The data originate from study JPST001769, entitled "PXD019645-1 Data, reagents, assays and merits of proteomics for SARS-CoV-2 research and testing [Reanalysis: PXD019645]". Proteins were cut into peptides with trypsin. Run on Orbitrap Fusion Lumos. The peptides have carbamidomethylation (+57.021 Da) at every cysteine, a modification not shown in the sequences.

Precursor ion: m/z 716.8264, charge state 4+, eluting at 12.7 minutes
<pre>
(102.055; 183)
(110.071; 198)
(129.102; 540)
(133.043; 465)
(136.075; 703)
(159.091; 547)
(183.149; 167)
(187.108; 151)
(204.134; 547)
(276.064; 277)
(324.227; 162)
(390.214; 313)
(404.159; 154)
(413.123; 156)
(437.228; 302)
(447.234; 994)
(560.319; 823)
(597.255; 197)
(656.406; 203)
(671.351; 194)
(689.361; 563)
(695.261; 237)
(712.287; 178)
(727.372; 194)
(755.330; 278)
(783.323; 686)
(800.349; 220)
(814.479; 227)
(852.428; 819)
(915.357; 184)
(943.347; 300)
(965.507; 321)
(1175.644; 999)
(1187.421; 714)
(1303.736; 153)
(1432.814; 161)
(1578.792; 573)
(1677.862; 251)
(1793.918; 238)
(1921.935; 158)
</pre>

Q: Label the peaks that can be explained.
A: 102.055 -> E immonium, 110.071 -> H immonium, 129.102 -> y1-H2O, 133.043 -> C(cam) immonium, 136.075 -> Y immonium, 159.091 -> W immonium, 187.108 -> y2-NH3, 204.134 -> y2, 276.064 -> int CD, 324.227 -> int PLL, 390.214 -> y3, 404.159 -> int CDK, 413.123 -> int HCD, 437.228 -> b3, 447.234 -> y4, 560.319 -> y5, 597.255 -> b4, 671.351 -> y6-H2O, 689.361 -> y6, 712.287 -> b5, 755.330 -> a6, 783.323 -> b6, 852.428 -> y7, 915.357 -> a7, 943.347 -> b7, 965.507 -> y8, 1175.644 -> y10, 1187.421 -> b9, 1303.736 -> y11, 1578.792 -> y13, 1677.862 -> y14, 1921.935 -> y16

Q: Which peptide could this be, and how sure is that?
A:
1. WLHCDACEDVCDKPLLYEIGWGK	0.99